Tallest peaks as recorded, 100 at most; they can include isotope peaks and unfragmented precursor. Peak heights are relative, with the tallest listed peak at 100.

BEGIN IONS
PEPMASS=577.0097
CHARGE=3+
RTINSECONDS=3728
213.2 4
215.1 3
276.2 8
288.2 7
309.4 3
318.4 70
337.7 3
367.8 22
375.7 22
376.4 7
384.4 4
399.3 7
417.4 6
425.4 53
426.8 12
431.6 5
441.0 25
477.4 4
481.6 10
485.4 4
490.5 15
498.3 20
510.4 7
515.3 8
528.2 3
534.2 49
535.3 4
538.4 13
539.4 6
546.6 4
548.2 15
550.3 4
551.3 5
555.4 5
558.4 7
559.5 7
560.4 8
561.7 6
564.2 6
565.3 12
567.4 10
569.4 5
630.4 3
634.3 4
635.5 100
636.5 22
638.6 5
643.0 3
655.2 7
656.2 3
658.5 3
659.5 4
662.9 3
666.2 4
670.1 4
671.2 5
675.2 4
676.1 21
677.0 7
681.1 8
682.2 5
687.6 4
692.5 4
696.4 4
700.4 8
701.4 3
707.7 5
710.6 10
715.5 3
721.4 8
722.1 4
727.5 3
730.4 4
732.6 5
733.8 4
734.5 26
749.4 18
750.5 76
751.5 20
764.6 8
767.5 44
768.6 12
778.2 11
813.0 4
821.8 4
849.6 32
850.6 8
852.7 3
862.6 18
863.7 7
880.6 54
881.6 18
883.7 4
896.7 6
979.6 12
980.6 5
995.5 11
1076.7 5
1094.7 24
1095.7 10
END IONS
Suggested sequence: EIRPTLGIVDPLHLR, probability 99%
Calculated mass: 1728.0046 Da; Precursor error: +1.5 ppm; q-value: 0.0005; Precursor neutral mass: 1728.007 Da
Explained peaks:
288.2	y2+
318.4	y5++
399.3	b3+
425.4	y3+ or y7++
441.0	b8++
490.5	b9++
510.4	y9++
534.2	y14+++
538.4	y4+
539.4	y4+ iso1
548.2	b10++
635.5	y5+
636.5	y5+ iso1
692.5	b6-H2O+
710.6	b6+
721.4	b13++
750.5	y6+
751.5	y6+ iso1
767.5	b7+
768.6	b7+ iso1
778.2	b14++
849.6	y7+
850.6	y7+ iso1
862.6	b8-H2O+
863.7	b8-H2O+ iso1
880.6	b8+
881.6	b8+ iso1
979.6	b9+
980.6	b9+ iso1
1076.7	b10-H2O+
1094.7	b10+
1095.7	b10+ iso1

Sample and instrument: In terms of species, the sample is from Magallana gigas. Sample conditions: material: gill mitochondria. The proteins underwent trypsin digestion. Peptides were fragmented with CID. Fragment tolerance: 0.5 m/z.